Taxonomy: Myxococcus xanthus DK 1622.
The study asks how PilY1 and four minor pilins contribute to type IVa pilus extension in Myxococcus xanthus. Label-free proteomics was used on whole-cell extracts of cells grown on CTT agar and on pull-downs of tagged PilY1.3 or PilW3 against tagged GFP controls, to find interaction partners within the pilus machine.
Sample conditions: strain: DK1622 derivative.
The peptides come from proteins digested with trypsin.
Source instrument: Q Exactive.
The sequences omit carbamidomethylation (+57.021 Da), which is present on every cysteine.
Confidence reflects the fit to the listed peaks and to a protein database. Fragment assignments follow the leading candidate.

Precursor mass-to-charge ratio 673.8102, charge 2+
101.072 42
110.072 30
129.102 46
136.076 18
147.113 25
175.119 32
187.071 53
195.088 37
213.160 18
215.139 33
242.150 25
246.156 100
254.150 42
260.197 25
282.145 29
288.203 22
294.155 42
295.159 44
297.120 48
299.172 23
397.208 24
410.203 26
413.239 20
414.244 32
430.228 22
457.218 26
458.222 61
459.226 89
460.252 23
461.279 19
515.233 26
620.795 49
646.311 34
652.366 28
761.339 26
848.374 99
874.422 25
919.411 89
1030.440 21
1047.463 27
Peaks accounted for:
- 101.072: Q immonium
- 175.119: y1
- 187.071: b2
- 246.156: y2
- 282.145: b3-H2O
- 299.172: internal GIQ
- 410.203: b4-H2O
- 460.252: y4
- 515.233: y10-H2O++
- 646.311: y6
- 761.339: y7
- 848.374: y8
- 919.411: y9
- 1030.440: y10-NH3
- 1047.463: y10
Rank 1: EGIQASDADVDAR (confidence 99%)
Modified residues: none; Molecular formula: C53H87N17O24; Monoisotopic mass: 1345.6110 Da; Mass error: -3.8 ppm; Explained intensity: 43%; Cleavages seen: 9 of 12; Taxon: Myxococcus xanthus; Measured neutral mass: 1345.606 Da; Stretches of unproven order: E1-G2, A8-D9, V10-D11